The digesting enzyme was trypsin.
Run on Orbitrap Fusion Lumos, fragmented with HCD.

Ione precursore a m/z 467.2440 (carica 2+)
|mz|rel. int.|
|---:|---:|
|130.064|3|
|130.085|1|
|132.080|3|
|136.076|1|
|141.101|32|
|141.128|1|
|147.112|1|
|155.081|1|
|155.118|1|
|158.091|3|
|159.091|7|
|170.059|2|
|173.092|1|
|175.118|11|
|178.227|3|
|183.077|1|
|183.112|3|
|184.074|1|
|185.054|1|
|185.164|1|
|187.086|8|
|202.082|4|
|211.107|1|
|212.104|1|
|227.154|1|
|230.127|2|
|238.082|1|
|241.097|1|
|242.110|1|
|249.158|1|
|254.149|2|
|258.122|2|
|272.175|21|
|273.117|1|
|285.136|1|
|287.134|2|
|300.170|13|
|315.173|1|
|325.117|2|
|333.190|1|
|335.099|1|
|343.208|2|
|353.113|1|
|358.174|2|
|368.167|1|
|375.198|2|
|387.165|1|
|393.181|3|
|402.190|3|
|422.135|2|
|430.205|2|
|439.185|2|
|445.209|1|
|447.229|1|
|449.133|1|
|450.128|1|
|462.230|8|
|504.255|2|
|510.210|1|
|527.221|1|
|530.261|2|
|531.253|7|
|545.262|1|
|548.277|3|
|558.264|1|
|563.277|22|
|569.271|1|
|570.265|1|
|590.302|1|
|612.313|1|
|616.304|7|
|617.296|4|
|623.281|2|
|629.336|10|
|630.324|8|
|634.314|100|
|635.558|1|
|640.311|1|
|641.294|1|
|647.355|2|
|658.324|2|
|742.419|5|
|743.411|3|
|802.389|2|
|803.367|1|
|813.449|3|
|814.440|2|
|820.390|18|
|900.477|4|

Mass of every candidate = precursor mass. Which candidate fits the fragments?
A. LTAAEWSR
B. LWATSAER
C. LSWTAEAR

B = LWATSAER. Matched b and y ions by option: 2 for A, 8 for B and 3 for C.

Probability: 99%
Peak assignments: {"175.118": "y1", "375.198": "y3", "462.230": "y4", "563.277": "y5", "634.314": "y6", "820.390": "y7", "300.170": "b2", "630.324": "b6", "158.091": "y1-NH3", "287.134": "y2-NH3", "358.174": "y3-NH3", "545.262": "y5-H2O", "616.304": "y6-H2O", "802.389": "y7-H2O", "803.367": "y7-NH3", "402.190": "y7-NH3 2+", "612.313": "b6-H2O", "272.175": "a2", "343.208": "a3", "155.081": "int. AT-H2O", "173.092": "int. AT", "230.127": "int. WA-CO", "258.122": "int. WA", "159.091": "immonium W"}